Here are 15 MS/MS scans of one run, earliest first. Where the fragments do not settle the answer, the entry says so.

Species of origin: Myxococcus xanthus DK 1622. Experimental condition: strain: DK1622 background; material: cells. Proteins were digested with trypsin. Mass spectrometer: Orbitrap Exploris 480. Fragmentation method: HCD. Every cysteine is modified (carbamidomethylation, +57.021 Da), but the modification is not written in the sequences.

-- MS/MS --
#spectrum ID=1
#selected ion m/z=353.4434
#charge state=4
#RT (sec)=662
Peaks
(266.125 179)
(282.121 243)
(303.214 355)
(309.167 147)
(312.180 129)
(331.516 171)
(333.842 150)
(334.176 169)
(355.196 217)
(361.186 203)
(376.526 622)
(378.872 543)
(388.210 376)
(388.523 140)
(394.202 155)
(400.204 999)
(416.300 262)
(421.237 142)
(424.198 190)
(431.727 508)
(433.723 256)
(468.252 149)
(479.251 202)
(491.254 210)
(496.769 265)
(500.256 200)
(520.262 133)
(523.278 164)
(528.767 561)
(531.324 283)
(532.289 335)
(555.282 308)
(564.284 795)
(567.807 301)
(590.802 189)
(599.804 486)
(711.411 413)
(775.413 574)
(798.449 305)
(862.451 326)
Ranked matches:
#1 LVAAGHSPM[Oxidation]DLKR (0.99)
Chemical formula: C60H103N19O18S; Theoretical neutral mass: 1409.7449 Da; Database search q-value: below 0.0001; Source protein: Chaperonin GroEL 1 (groEL1, Q1D3Y5); Residues the ladder does not order: L1-V2, P8-M9, K12-R13
Peak annotations: 303.21 = y2+, 416.30 = y3+, 531.32 = y4+, 775.41 = y6+, 388.21 = y6++, 862.45 = y7+, 431.73 = y7++, 500.26 = y8++, 333.84 = y8+++, 528.77 = y9++, 564.28 = y10++, 376.53 = y10+++, 599.80 = y11++, 400.20 = y11+++, 711.41 = y6-CH4SO+, 798.45 = y7-CH4SO+, 491.25 = y8-H2O++, 496.77 = y9-CH4SO++, 532.29 = y10-CH4SO++, 555.28 = y10-H2O++, 567.81 = y11-CH4SO++, 590.80 = y11-H2O++, 266.13 = internal AGH, 282.12 = internal GHS, 334.18 = y8+++ M+1

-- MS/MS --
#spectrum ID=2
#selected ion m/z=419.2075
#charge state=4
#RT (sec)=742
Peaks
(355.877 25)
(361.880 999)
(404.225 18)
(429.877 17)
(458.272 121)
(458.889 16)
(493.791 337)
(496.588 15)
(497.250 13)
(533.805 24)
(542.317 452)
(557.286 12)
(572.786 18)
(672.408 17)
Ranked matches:
#1 GELSHDEVIHHCLK (0.90)
Chemical formula: C71H112N22O23S; Theoretical neutral mass: 1672.7991 Da; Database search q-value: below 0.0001; Source protein: histidine kinase (MXAN_0095, Q1DG45); Residues the ladder does not order: G1-E2, H5-V8, I9-H10, H11-K14
Peak annotations: 557.29 = y4+, 404.23 = y6++, 429.88 = y10+++, 458.89 = y11+++, 496.59 = y12+++

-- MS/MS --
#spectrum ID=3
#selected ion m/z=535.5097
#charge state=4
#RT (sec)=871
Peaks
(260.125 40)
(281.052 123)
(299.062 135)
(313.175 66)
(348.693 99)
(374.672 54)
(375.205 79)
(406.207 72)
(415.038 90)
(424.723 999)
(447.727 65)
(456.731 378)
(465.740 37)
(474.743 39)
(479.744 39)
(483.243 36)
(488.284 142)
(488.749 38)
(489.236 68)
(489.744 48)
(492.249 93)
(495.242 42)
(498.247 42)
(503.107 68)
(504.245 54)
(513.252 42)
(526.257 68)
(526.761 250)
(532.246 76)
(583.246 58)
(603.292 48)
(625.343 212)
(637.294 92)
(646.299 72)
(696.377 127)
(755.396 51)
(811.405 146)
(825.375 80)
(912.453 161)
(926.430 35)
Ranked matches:
#1 EVHERDPLAEDPRGYEAR (0.60)
Peak annotations: 375.21 = y3+, 424.72 = y7++, 488.75 = b8++, 646.30 = b11++, 374.67 = b6-H2O++, 479.74 = b8-H2O++, 637.29 = b11-H2O++, 603.29 = internal PRGYE

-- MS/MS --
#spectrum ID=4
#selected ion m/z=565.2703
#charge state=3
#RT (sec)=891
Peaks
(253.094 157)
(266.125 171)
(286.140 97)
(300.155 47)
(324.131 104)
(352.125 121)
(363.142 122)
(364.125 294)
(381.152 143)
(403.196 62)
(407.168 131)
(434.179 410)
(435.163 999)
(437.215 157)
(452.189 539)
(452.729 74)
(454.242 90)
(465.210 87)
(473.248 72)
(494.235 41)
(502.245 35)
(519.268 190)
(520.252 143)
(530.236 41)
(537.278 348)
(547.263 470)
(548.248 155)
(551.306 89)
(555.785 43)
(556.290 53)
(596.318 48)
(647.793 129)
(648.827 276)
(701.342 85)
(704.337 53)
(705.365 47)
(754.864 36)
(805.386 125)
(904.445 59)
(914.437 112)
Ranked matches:
#1 GGATICMVTHDPAHAR (0.90)
Chemical formula: C69H112N24O22S2; Theoretical neutral mass: 1692.7824 Da; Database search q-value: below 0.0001; Source protein: ABC transporter, ATP-binding protein (MXAN_7145, Q1CWG5); Residues the ladder does not order: G1-A3, C6-V8, T9-D11, P12-R16
Peak annotations: 551.31 = y5+, 904.45 = y8+, 452.73 = y8++, 647.79 = y11++, 704.34 = y12++, 754.86 = y13++

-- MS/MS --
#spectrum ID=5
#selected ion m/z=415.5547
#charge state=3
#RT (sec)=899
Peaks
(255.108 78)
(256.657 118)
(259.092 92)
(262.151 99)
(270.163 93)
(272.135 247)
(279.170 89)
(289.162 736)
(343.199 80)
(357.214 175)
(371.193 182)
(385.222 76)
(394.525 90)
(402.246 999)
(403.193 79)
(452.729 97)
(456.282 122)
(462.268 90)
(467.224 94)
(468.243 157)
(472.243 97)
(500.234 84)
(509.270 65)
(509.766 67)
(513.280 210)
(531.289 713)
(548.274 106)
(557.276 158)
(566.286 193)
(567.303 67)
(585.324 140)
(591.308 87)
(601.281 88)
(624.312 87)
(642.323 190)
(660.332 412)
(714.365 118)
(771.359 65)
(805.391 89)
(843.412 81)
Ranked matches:
#1 LKDVEEELNR (0.99)
Chemical formula: C52H89N15O20; Theoretical neutral mass: 1243.6408 Da; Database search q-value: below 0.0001; Source protein: Serine--tRNA ligase (serS, Q1DAZ4); Residues the ladder does not order: K2-D3, N9-R10
Peak annotations: 289.16 = y2+, 402.25 = y3+, 531.29 = y4+, 660.33 = y5+, 566.29 = y9++, 357.21 = b3+, 456.28 = b4+, 585.32 = b5+, 714.37 = b6+, 843.41 = b7+, 272.14 = y2-NH3+, 385.22 = y3-NH3+, 513.28 = y4-H2O+, 642.32 = y5-H2O+, 771.36 = y6-H2O+, 557.28 = y9-H2O++, 259.09 = internal EE, 343.20 = internal KDV, 472.24 = internal KDVE

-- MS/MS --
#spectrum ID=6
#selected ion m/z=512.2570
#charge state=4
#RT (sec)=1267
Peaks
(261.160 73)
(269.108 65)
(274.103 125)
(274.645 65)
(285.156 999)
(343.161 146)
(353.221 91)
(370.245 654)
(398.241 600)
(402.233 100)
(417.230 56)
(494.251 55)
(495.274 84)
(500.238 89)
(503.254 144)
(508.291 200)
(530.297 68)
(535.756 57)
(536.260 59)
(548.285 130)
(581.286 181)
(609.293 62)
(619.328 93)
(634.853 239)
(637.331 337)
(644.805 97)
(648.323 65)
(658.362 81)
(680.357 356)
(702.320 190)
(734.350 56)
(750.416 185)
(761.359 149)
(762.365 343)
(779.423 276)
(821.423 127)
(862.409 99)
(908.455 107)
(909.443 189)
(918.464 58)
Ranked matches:
#1 VKSQSLDAFAHQDAPFER (0.90)
Chemical formula: C90H136N26O29; Theoretical neutral mass: 2044.9967 Da; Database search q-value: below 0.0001; Source protein: Non-ribosomal peptide synthetase/polyketide synthase (MXAN_3779, Q1D5W2); Residues the ladder does not order: V1-S5, P15-R18
Peak annotations: 548.29 = y4+, 274.65 = y4++, 619.33 = y5+, 734.35 = y6+, 862.41 = y7+, 500.24 = y8++, 535.76 = y9++, 609.29 = y10++, 644.81 = y11++, 702.32 = y12++, 530.30 = b5+, 648.32 = b12-NH3++, 536.26 = y9++ M+1

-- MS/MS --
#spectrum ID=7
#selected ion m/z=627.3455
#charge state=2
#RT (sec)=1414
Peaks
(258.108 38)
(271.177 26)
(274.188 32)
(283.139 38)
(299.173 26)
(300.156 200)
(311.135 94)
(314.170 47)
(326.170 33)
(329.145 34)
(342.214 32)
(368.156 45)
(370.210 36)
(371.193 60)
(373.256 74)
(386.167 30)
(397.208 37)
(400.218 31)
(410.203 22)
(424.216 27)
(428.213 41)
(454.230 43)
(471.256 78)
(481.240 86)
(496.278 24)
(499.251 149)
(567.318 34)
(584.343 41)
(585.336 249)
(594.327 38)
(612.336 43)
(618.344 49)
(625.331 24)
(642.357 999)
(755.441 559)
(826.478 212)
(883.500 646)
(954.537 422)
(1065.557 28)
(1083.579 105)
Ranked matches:
#1 GLEAGALGPDVVR (0.99)
Chemical formula: C54H92N16O18; Theoretical neutral mass: 1252.6776 Da; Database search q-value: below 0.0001; Source protein: Uncharacterized protein (MXAN_0377, Q1DFC2); Residues the ladder does not order: G1-L2, P9-D10, V12-R13
Peak annotations: 274.19 = y2+, 373.26 = y3+, 585.34 = y5+, 642.36 = y6+, 755.44 = y7+, 826.48 = y8+, 883.50 = y9+, 954.54 = y10+, 1083.58 = y11+, 300.16 = b3+, 371.19 = b4+, 428.21 = b5+, 499.25 = b6+, 612.34 = b7+, 471.26 = y4-NH3+, 625.33 = y6-NH3+, 410.20 = b5-H2O+, 481.24 = b6-H2O+, 594.33 = b7-H2O+, 400.22 = a5+, 584.34 = a7+, 618.34 = precursor-H2O++, 258.11 = internal EAG, 299.17 = internal GALG, 314.17 = internal LEA, 329.15 = internal EAGA

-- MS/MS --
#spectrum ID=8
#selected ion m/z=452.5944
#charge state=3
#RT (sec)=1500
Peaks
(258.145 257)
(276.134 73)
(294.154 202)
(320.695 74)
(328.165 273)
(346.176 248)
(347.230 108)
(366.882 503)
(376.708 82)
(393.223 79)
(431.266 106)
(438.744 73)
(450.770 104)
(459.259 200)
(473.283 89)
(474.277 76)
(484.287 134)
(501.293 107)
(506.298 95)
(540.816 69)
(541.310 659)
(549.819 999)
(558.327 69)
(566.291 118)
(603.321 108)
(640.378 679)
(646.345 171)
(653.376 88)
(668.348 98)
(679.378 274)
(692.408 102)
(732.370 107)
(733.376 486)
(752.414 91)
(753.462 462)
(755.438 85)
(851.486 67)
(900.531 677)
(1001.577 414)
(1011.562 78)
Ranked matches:
#1 TGVPTFLVGHVTK (0.99)
Chemical formula: C63H102N16O17; Theoretical neutral mass: 1354.7609 Da; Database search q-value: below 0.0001; Source protein: DNA repair protein RadA (radA, Q1DCW0); Residues the ladder does not order: T1-V3, V11-K13
Peak annotations: 347.23 = y3+, 484.29 = y4+, 541.31 = y5+, 640.38 = y6+, 320.70 = y6++, 753.46 = y7+, 900.53 = y8+, 450.77 = y8++, 1001.58 = y9+, 501.29 = y9++, 549.82 = y10++, 366.88 = y10+++, 258.15 = b3+, 540.82 = y10-H2O++, 294.15 = internal VGH, 328.17 = internal PTF-H2O, 346.18 = internal PTF, 393.22 = internal VGHV, 459.26 = internal PTFL, 558.33 = internal PTFLV

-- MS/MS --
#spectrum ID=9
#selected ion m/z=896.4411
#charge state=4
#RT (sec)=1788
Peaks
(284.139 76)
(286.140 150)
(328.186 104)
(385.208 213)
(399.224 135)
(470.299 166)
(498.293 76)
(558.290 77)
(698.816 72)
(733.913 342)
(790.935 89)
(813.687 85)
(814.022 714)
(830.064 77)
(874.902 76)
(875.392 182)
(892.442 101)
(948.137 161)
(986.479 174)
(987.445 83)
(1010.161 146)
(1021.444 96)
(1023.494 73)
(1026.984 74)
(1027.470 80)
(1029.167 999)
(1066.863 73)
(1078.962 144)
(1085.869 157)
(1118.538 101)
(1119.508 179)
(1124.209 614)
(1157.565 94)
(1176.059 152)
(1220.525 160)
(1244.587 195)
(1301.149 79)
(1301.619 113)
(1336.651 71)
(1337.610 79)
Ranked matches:
#1 LVDGIGADGLALHLNAGQELTQPEGDRDFQGGYR (0.90)
Chemical formula: C154H240N46O53; Theoretical neutral mass: 3581.7499 Da; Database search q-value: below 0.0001; Source protein: Isopentenyl-diphosphate delta-isomerase (fni, Q1D2E7); Residues the ladder does not order: L1-V2, G9-L10, A11-L12, N15-A16, G17-Q22, P23-R34
Peak annotations: 698.82 = y12++, 1026.98 = y18++, 1119.51 = y20++, 1176.06 = y21++, 1244.59 = y22++, 830.06 = y22+++, 1336.65 = y24++, 948.14 = y26+++, 986.48 = y27+++, 1010.16 = y28+++, 1029.17 = y29+++, 1066.86 = y30+++, 1085.87 = y31+++, 1124.21 = y32+++, 328.19 = b3+, 385.21 = b4+, 498.29 = b5+, 470.30 = a5+, 286.14 = internal DGI

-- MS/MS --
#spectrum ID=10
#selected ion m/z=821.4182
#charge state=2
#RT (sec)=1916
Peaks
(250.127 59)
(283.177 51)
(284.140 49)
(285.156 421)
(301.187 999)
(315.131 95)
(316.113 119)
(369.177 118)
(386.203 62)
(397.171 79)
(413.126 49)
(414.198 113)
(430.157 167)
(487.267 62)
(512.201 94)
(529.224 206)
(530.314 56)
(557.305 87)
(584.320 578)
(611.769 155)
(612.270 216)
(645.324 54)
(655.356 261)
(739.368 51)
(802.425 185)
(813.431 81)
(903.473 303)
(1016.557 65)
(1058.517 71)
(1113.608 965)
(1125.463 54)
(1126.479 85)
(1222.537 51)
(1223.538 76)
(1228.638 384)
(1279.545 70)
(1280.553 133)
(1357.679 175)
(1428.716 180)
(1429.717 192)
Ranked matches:
#1 VNAEDPITFAPWPGK (0.99)
Chemical formula: C77H112N18O22; Theoretical neutral mass: 1640.8199 Da; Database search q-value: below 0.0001; Residues the ladder does not order: V1-N2, P13-K15
Peak annotations: 301.19 = y3+, 487.27 = y4+, 584.32 = y5+, 655.36 = y6+, 802.43 = y7+, 903.47 = y8+, 1016.56 = y9+, 1113.61 = y10+, 557.31 = y10++, 1228.64 = y11+, 1357.68 = y12+, 1428.72 = y13+, 285.16 = b3+, 414.20 = b4+, 529.22 = b5+, 739.37 = b7+, 1058.52 = b10+, 283.18 = y3-H2O+, 397.17 = b4-NH3+, 512.20 = b5-NH3+, 386.20 = a4+, 284.14 = internal PW, 315.13 = internal NAE, 316.11 = internal AED, 430.16 = internal NAED, 1429.72 = y13+ M+1

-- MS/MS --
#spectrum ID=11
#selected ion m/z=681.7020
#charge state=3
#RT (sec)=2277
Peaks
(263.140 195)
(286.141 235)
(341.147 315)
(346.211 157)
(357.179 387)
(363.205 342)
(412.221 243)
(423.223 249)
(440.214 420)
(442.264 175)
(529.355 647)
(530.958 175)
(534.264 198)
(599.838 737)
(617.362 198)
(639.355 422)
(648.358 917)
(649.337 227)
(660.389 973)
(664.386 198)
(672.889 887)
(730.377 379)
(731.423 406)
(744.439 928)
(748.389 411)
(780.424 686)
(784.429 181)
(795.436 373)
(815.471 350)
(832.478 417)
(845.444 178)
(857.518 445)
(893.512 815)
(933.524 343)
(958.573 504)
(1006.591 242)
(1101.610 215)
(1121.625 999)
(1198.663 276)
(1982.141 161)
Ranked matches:
#1 LTGTEFVPPPATTAMGALLR (0.90)
Chemical formula: C92H151N23O27S; Theoretical neutral mass: 2042.0870 Da; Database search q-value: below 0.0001; Source protein: Methylenetetrahydrofolate--tRNA-(uracil-5-)-methyltransferase TrmFO (trmFO, Q9S449); Residues the ladder does not order: L1-V7, P10-A11, G16-R20
Peak annotations: 529.36 = y5+, 660.39 = y6+, 731.42 = y7+, 832.48 = y8+, 933.52 = y9+, 1101.61 = y11+, 1198.66 = y12+, 599.84 = y12++, 648.36 = y13++, 748.39 = b7+, 845.44 = b8+, 639.36 = y13-H2O++, 730.38 = b7-H2O+, 363.21 = internal PPPA
Apparently also in the isolation window: GLDAILYLDTLR, 2+, precursor 681.89. Ions: 286.14 = b3+, 357.18 = b4+, 617.36 = y5+, 780.42 = y6+, 893.51 = y7+, 1006.59 = y8+

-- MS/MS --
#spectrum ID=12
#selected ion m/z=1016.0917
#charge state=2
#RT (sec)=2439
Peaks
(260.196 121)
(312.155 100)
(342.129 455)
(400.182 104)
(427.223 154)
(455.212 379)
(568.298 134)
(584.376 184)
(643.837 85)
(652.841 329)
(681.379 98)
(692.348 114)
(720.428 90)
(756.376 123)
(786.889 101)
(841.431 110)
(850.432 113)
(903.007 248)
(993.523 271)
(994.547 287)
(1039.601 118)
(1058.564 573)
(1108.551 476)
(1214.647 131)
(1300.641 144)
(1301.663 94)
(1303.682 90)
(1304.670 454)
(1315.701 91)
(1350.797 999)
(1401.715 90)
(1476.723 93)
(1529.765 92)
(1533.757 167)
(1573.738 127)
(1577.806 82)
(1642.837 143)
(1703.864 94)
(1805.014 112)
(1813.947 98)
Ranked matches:
#1 IIPDEIPTIDGLGLPQVLK (0.90)
Chemical formula: C94H159N21O28; Theoretical neutral mass: 2030.1663 Da; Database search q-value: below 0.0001; Residues the ladder does not order: P3-E5, P7-I9, D10-L14, P15-V17, L18-K19
Peak annotations: 260.20 = y2+, 584.38 = y5+, 1039.60 = y10+, 1350.80 = y13+, 1805.01 = y17+, 903.01 = y17++, 568.30 = b5+, 681.38 = b6+, 342.13 = internal PDE, 455.21 = internal IPDE
Apparently also in the isolation window: SGTLTYEAVHQLTQLGLGQSTAVGIGGDPVNGTDFVDVLK, 4+, precursor 1015.27. Ions: 720.43 = y6+, 993.52 = y9+, 1303.68 = y12+, 1529.77 = b14+, 1642.84 = b15+

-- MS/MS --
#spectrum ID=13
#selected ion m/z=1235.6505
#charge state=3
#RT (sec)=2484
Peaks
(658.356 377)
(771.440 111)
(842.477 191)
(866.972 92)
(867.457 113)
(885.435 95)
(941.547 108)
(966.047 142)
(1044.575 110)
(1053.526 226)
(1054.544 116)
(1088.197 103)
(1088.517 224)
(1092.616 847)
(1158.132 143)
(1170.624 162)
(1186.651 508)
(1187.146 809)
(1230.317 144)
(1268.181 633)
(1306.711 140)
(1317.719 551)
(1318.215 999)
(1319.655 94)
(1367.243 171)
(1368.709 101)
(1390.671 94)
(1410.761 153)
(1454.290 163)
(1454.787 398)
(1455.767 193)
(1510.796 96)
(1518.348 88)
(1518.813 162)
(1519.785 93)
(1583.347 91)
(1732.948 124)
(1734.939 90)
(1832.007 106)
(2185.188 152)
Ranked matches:
#1 ILAQDEQSSVVYGMPGVVVGANLAHEVVALPDLASR (0.90)
Chemical formula: C163H266N44O52S; Theoretical neutral mass: 3703.9243 Da; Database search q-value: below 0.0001; Source protein: Protein-glutamate methylesterase/protein-glutamine glutaminase 4 (cheB4, Q1CX06); Residues the ladder does not order: I1-Q7, P15-V17, G20-A24, H25-V27, P31-R36
Peak annotations: 658.36 = y6+, 771.44 = y7+, 842.48 = y8+, 941.55 = y9+, 1306.71 = y12+, 1732.95 = y17+, 866.97 = y17++, 1832.01 = y18+, 966.05 = y19++, 1092.62 = y22++, 1158.13 = y23++, 1186.65 = y24++, 1268.18 = y25++, 1317.72 = y26++, 1367.24 = y27++, 1410.76 = y28++, 1454.29 = y29++, 885.44 = b8+, 1390.67 = b13+, 1053.53 = b10-H2O+, 1187.15 = y24++ M+1, 1318.22 = y26++ M+1, 1454.79 = y29++ M+1

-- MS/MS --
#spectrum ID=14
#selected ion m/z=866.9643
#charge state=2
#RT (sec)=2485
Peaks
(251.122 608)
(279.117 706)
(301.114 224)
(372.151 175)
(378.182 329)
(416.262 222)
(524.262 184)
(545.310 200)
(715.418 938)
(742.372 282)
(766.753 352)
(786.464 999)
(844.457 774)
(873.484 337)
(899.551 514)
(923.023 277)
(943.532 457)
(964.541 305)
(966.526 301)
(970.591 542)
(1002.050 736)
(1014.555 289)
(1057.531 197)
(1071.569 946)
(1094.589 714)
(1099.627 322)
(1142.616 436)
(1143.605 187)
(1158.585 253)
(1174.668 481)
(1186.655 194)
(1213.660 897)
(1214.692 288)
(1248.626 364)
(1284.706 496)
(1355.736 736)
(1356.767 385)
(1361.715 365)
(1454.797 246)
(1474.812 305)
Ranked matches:
#1 FMVAANEAIAGWLLAR (0.99)
Chemical formula: C80H125N21O20S; Theoretical neutral mass: 1731.9130 Da; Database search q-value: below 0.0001; Source protein: exoribonuclease II (MXAN_0024, Q1DGB6); Residues the ladder does not order: F1-M2, G11-R16
Peak annotations: 715.42 = y6+, 786.46 = y7+, 899.55 = y8+, 970.59 = y9+, 1099.63 = y10+, 1213.66 = y11+, 1284.71 = y12+, 1355.74 = y13+, 1454.80 = y14+, 279.12 = b2+, 378.18 = b3+, 1057.53 = b11-H2O+, 251.12 = a2+
Apparently also in the isolation window: AGGADVATVVTDVATQAGAVEAVEAAVR, 3+, precursor 866.78. Ions: 372.15 = b5+, 416.26 = y4+, 742.37 = b9+, 844.46 = y8+, 1014.56 = y10+, 1142.62 = y12+

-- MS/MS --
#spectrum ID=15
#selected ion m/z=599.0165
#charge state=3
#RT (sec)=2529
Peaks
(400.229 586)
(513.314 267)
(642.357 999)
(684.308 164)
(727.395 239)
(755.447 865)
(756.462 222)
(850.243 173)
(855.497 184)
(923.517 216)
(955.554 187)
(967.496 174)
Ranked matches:
#1 LTAAEAGLLTVLELPAGR (0.90)
Chemical formula: C80H139N21O25; Theoretical neutral mass: 1794.0251 Da; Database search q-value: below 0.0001; Source protein: Uncharacterized protein (MXAN_4674, Q1D3D3); Residues the ladder does not order: L1-L8, T10-V11, P15-R18
Peak annotations: 400.23 = y4+, 513.31 = y5+, 642.36 = y6+, 755.45 = y7+, 955.55 = y9+, 727.40 = b8+, 923.52 = b10-H2O+